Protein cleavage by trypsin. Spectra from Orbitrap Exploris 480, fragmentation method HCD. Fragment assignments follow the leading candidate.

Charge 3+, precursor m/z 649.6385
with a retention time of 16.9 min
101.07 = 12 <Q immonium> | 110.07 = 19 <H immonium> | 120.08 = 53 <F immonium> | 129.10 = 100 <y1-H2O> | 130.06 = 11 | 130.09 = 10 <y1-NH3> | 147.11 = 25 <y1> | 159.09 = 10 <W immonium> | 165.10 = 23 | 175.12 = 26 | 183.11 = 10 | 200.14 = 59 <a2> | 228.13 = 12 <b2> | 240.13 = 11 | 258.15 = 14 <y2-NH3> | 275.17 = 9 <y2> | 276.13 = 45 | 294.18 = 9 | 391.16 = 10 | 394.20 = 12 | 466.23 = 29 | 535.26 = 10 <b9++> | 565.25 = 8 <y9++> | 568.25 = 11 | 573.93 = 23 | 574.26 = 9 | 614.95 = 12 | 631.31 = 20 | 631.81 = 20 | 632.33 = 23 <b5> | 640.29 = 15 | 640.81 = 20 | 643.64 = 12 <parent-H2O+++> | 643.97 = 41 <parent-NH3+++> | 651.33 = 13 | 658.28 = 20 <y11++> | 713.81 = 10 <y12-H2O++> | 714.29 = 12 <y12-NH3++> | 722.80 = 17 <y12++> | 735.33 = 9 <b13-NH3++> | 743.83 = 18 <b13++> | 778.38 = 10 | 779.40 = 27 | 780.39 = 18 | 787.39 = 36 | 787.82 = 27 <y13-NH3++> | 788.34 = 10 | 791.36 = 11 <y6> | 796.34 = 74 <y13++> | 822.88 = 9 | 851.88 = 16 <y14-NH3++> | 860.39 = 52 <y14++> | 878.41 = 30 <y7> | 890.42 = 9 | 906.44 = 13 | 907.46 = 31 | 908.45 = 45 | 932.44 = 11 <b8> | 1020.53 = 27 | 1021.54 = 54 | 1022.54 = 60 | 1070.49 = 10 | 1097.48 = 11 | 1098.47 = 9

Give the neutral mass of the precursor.
It is 1945.894 Da, since (m/z − 1.00728) × 3 gives that value.

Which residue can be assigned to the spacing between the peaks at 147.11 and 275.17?
The gap is 128.06, which matches glutamine (Q), residue mass 128.06.

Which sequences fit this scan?
#1 NLKFEGENHSENSWQK 99%

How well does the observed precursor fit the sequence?
With a calculated m/z of 649.6379, the error comes to +0.9 ppm.

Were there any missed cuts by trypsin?
1, on the C-terminal side of K3.

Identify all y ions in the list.
y1, y2, y6, y7, y9, y11, y12, y13 and y14.